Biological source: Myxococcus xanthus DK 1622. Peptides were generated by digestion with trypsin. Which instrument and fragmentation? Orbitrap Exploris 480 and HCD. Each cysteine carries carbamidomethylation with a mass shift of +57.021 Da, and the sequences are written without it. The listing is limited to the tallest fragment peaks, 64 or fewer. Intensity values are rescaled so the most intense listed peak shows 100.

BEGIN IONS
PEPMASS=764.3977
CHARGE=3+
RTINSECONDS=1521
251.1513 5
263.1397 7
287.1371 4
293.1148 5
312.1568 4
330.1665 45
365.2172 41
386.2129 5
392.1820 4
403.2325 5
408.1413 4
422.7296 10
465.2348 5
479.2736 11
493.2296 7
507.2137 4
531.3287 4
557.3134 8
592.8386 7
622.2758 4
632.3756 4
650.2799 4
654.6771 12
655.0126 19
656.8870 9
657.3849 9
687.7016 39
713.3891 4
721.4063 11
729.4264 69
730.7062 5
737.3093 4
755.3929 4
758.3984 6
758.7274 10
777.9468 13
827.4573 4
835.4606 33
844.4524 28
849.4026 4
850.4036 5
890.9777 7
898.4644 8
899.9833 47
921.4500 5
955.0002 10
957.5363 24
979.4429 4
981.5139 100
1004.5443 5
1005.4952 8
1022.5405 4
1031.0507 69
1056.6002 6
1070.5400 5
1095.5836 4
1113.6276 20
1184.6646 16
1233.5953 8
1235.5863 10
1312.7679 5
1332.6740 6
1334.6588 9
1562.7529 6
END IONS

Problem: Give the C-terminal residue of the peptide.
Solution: Arginine [R].

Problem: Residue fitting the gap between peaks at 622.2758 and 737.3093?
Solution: Between the peaks lies a gap of 115.0335, matching aspartate (D), for which the residue mass is 115.0269.

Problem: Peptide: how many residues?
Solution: Residue count: 20.

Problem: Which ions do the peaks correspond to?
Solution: y3 at 403.23, y4 at 531.33, y5 at 632.38, y6 at 729.43, y6++ at 365.22, y7 at 844.45, y7++ at 422.73, y8 at 957.54, y8++ at 479.27, y9 at 1056.60, y10 at 1113.63, y10++ at 557.31, y11 at 1184.66, y11++ at 592.84, y12 at 1312.77, y12++ at 656.89, y13++ at 721.41, y14++ at 777.95, y15++ at 835.46, y16++ at 899.98, y17++ at 981.51, y17+++ at 654.68, y18++ at 1031.05, y18+++ at 687.70, y19++ at 1095.58, b3 at 330.17, b4 at 493.23, b5 at 622.28, b6 at 737.31, b8 at 979.44, b11 at 1235.59, b12 at 1334.66, b14 at 1562.75, y2-NH3 at 287.14, y16-H2O++ at 890.98, y18-NH3++ at 1022.54, b3-H2O at 312.16, a4 at 465.23, prec-H2O+++ at 758.40, prec-NH3+++ at 758.73, VY internal at 263.14, YE internal at 293.11, EVY internal at 392.18, YED internal at 408.14, VYED internal at 507.21, y17+++ 13C at 655.01, y12++ 13C at 657.38

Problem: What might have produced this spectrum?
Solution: TEVYEDLEKAGVIDPTKVER
Posterior probability: 0.99